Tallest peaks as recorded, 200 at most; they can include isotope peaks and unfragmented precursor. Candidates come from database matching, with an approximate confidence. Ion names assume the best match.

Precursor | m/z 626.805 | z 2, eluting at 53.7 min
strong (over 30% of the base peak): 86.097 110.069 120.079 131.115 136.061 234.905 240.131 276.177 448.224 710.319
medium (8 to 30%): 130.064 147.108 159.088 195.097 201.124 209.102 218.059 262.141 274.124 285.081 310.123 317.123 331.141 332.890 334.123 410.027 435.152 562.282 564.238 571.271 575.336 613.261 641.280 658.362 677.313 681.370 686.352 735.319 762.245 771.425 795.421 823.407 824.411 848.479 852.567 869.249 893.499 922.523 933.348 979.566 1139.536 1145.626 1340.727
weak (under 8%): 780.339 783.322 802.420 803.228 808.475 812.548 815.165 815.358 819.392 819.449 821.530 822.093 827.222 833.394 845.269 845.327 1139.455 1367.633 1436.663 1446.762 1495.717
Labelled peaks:
  262.141 y2
  448.224 y3
  710.319 y5
  823.407 y6
  1139.536 y9
  274.124 b2
  331.141 b3
  86.097 Imm-L/I
  120.079 Imm-F
  824.411 y6 isotope
Peptide: LC[+57.0215]GVIFDWDK (secure)
PTMs: carbamidomethylation on C2
Calculated mass: 1251.5958 Da
Matched intensity: 26%
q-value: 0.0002
Precursor neutral mass: 1251.595 Da

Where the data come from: Phosphopeptide enrichment by HAMMOC (hydroxy acid-modified metal oxide chromatography) followed by LC-MS/MS; some runs analyse a precipitate fraction. Protease for the digest: trypsin.